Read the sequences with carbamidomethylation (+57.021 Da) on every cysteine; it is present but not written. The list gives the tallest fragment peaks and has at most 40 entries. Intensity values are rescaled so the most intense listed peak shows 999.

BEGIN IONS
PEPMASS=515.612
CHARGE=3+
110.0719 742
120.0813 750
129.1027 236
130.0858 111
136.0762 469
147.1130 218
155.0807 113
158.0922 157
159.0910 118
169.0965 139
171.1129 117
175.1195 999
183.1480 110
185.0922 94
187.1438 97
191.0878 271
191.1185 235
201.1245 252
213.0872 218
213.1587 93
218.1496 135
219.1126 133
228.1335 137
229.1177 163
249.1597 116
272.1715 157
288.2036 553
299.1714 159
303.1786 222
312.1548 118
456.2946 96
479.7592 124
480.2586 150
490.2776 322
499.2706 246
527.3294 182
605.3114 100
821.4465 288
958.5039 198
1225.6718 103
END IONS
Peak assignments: 175.1195 y1 | 120.0813 imm(F) | 110.0719 imm(H) | 288.2036 y2 | 821.4465 y7 | 201.1245 internal LD-CO | 191.1185 a2 | 958.5039 y8 | 229.1177 internal LD | 158.0922 y1-NH3 | 480.2586 y8 2+ M+1 | 169.0965 internal PA | 219.1126 b2 | 479.7592 y8 2+ | 171.1129 internal AV | 1225.6718 y11
Peptide call: AFTPAVHGFLDTIR (confidence 90%)
Chemical formula: C72H109N19O19
Monoisotopic mass: 1543.8147 Da
Share of listed intensity explained: 55%
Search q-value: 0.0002
Species: Streptomyces rimosus
Observed mass: 1543.814 Da

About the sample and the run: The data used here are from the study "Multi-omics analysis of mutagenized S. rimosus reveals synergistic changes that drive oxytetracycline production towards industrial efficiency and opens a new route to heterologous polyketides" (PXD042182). The sample was obtained from Streptomyces rimosus subsp. rimosus. Conditions of this sample: material: cells. Proteins were proteolysed with trypsin. Instrument | Q Exactive HF. These are deconvoluted peaks, so an ion of higher charge, the precursor included, can appear at its 1+ m/z.